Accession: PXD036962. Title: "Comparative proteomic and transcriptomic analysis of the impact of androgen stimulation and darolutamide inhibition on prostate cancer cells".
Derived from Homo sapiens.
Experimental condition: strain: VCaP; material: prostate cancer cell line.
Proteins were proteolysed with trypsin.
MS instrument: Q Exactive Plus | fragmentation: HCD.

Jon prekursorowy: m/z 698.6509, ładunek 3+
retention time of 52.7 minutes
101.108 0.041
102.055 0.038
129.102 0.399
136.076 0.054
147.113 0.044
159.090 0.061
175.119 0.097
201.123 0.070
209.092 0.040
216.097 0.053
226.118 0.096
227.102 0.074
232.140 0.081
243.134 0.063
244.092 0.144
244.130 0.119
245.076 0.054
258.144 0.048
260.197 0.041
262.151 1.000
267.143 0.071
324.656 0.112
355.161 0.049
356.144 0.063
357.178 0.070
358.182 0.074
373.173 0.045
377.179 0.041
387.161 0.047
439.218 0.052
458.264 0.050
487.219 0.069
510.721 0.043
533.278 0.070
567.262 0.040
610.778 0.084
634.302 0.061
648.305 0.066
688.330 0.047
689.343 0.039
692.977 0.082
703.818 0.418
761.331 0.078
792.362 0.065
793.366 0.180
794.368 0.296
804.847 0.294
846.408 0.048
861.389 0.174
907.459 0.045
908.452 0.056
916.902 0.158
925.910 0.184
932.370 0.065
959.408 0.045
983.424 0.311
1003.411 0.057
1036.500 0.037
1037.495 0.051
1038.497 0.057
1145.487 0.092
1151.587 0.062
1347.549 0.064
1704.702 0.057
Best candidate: KDELSDWSLAGEDDRDSR, 0.99
Molecular formula: C85H132N26O36
Precursor error: +0.5 ppm
Bonds covered: 14 of 17
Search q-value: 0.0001
Protein match: RNA-binding protein FXR1 (FXR1, P51114)
Protein's organism: Homo sapiens
Precursor neutral mass: 2092.931 Da
Peaks accounted for:
| m/z | ion |
|---|---|
| 175.119 | y1 |
| 262.151 | y2 |
| 377.179 | y3 |
| 533.278 | y4 |
| 267.143 | y4^2 |
| 648.305 | y5 |
| 324.656 | y5^2 |
| 510.721 | y9^2 |
| 567.262 | y10^2 |
| 610.778 | y11^2 |
| 703.818 | y12^2 |
| 761.331 | y13^2 |
| 804.847 | y14^2 |
| 861.389 | y15^2 |
| 925.910 | y16^2 |
| 983.424 | y17^2 |
| 244.130 | b2 |
| 373.173 | b3 |
| 916.902 | b16^2 |
| 932.370 | y8-17 |
| 1003.411 | y9-17 |
| 226.118 | b2-18 |
| 227.102 | b2-17 |
| 355.161 | b3-18 |
| 356.144 | b3-17 |
| 101.108 | a1 |
| 692.977 | precursor-17^3 |
| 201.123 | internal LS |
| 243.134 | internal EL |
| 245.076 | internal DE |
| 387.161 | internal DDR |
| 102.055 | immonium E |
| 159.090 | immonium W |